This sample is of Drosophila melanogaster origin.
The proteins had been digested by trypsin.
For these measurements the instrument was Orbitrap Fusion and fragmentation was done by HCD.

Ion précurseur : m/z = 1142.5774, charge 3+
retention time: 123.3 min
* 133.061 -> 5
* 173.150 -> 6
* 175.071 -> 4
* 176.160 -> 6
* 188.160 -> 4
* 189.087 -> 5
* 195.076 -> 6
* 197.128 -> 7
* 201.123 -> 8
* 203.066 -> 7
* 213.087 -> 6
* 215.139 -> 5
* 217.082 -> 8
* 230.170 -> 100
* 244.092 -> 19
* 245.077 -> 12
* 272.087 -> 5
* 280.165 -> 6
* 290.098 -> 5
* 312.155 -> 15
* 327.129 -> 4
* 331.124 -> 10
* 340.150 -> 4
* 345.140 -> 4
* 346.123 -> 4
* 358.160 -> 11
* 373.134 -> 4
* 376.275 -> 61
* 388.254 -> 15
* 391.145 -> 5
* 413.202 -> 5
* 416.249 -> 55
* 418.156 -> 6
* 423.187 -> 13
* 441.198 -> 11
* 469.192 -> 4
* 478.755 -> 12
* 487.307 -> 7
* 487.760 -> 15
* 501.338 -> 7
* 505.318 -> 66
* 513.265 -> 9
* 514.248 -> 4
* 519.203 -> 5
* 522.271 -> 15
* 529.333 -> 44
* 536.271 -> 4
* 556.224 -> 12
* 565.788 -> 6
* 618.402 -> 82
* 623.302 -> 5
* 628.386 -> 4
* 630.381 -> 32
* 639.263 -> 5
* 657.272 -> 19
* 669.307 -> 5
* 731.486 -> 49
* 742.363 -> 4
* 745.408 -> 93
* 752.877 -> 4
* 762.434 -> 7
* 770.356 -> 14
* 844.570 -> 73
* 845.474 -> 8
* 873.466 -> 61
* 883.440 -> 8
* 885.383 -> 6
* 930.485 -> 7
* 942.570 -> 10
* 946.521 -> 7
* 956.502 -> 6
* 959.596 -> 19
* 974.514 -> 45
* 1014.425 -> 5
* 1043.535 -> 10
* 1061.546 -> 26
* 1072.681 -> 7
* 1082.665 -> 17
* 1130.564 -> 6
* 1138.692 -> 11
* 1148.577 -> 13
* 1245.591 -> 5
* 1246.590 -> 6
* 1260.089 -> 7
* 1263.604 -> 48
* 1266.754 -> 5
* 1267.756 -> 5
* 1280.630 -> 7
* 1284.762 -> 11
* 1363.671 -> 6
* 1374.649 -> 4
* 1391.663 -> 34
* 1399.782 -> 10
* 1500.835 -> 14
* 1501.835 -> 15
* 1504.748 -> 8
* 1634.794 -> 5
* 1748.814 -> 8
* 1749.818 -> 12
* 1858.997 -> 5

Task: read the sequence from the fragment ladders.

With a charge of 3+, the precursor at m/z 1142.5774 amounts to 3424.710 Da as a neutral molecule.

y ions, from the C-terminus, starting at water plus a proton (19.018):
y1 376.275: +357.257 = K(+229.16)
y2 505.318: +129.043 = E
y3 618.402: +113.084 = L/I
y4 731.486: +113.084 = L/I
y5 844.570: +113.084 = L/I
y6 959.596: +115.026 = D
y7 1072.681: +113.085 = L/I
The last y ion falls 2353.04 short of MH+, which corresponds to a gap (residues unknown)

b series, read from the N-terminus, beginning at a proton (1.007):
b1 416.249: +415.242 = W with the terminal +229.16
b2 529.333: +113.084 = L/I
b3 630.381: +101.048 = T
b4 745.408: +115.027 = D
b5 873.466: +128.058 = Q
b6 974.514: +101.048 = T
b7 1061.546: +87.032 = S
b8 1148.577: +87.031 = S
b9 1263.604: +115.027 = D
b10 1391.663: +128.059 = Q
b11 1504.748: +113.085 = L/I
b13 1748.814: +244.066 = perhaps D + E (order unknown)

From b 1748.814, y 1072.681 and the neutral mass: 605.23 = a gap (residues unknown)

Together the steps give [TMT6plex]-WLTDQTSSDQL[244.066][605.23]LDLLLEK[TMT6plex], with each open stretch written as its mass. L stands for leucine or isoleucine, which have the same mass.

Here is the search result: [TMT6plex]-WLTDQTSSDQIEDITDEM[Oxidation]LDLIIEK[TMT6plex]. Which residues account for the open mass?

The gap of 244.066 is ED, calculated 244.070.
The gap of 605.23 is ITDEM[Oxidation], calculated 605.237.
Total: 3424.721 Da calculated, 3424.710 Da from the precursor.

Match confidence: firm, 99%
Explained peaks: 175.07 int. SS; 189.09 int. TS; 197.13 int. LT-H2O; 203.07 int. SD; 215.14 int. LT; 217.08 int. TD; 230.17 tag ion; 244.09 int. DQ; 245.08 int. ED; 272.09 int. SSD-H2O; 290.10 int. SSD; 327.13 int. TDQ-H2O; 331.12 int. SDQ; 340.15 int. IED-H2O; 345.14 int. TDQ; 346.12 int. TDE; 358.16 int. IED; 376.28 y1; 388.25 a1; 391.15 int. TSSD; 416.25 b1; 418.16 int. SSDQ; 487.31 y2-H2O; 501.34 a2; 505.32 y2; 529.33 b2; 618.40 y3; 630.38 b3; 731.49 y4; 745.41 b4; 844.57 y5; 845.47 a5; 873.47 b5; 942.57 y6-NH3; 946.52 a6; 956.50 b6-H2O; 959.60 y6; 974.51 b6; 1043.54 b7-H2O; 1061.55 b7; 1072.68 y7; 1130.56 b8-H2O; 1148.58 b8; 1245.59 b9-H2O; 1246.59 b9-H2O 13C; 1263.60 b9; 1284.76 y9-CH4SO; 1363.67 a10; 1374.65 b10-NH3; 1391.66 b10; 1399.78 y10-CH4SO; 1500.84 y11-CH4SO; 1501.84 y11-CH4SO 13C; 1504.75 b11; 1748.81 b13; 1749.82 b13 13C